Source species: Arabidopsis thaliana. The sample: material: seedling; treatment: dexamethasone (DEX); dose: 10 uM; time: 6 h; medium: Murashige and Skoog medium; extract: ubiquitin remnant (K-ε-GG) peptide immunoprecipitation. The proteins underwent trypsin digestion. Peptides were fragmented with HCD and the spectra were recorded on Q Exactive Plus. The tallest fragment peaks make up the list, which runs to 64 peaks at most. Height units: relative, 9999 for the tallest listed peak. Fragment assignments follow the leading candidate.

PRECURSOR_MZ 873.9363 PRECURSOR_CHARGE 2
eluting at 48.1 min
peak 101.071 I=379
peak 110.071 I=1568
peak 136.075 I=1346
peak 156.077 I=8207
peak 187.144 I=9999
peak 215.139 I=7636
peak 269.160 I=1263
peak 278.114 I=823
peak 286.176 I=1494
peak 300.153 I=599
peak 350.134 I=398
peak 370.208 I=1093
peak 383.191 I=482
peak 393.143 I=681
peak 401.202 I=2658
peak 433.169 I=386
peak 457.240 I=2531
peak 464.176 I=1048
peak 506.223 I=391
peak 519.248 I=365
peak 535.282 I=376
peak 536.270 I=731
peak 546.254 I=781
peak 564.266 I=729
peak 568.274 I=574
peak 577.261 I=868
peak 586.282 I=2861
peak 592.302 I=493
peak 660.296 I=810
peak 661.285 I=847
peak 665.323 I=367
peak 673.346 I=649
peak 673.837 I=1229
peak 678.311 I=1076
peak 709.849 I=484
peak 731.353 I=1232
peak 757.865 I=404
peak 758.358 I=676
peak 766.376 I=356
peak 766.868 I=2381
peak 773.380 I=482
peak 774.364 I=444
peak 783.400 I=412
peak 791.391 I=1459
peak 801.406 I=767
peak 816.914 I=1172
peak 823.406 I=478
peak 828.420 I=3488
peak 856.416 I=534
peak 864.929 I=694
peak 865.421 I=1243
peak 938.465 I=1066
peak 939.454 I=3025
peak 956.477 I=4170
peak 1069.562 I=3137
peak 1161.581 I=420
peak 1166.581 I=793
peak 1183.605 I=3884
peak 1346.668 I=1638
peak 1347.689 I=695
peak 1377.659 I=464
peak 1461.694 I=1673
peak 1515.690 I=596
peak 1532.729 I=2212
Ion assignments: immonium Q 101.071 | immonium H 110.071 | immonium Y 136.075 | y1 156.077 | a2 187.144 | b2 215.139 | y2 269.160 | YN internal 278.114 | b3 286.176 | LAD internal 300.153 | ADY internal 350.134 | y3 370.208 | b4-H2O 383.191 | DYN internal 393.143 | b4 401.202 | y4 457.240 | ADYN internal 464.176 | DYNI internal 506.223 | y8^2 535.282 | a5 536.270 | b5-H2O 546.254 | b5 564.266 | y5-H2O 568.274 | y5 586.282 | y9^2 592.302 | b6-H2O 660.296 | b6-NH3 661.285 | y10-NH3^2 665.323 | y10^2 673.837 | b6 678.311 | y11^2 731.353 | y12-H2O^2 757.865 | y12-NH3^2 758.358 | y12^2 766.868 | b7-H2O 773.380 | b7-NH3 774.364 | b7 791.391 | y13^2 823.406 | y6 828.420 | parent-H2O^2 864.929 | parent-NH3^2 865.421 | y7-H2O 938.465 | y7-NH3 939.454 | y7 956.477 | y8 1069.562 | b9 1161.581 | y9-NH3 1166.581 | y9 1183.605 | y10 1346.668 | b11 1377.659 | y11 1461.694 | y12 1532.729
ID: TLADYNIQK(gg)ESTLH (almost certain, 99%)
Theoretical neutral mass: 1745.8584 Da
Matched intensity: 92%
Cleavages seen: 13 of 13
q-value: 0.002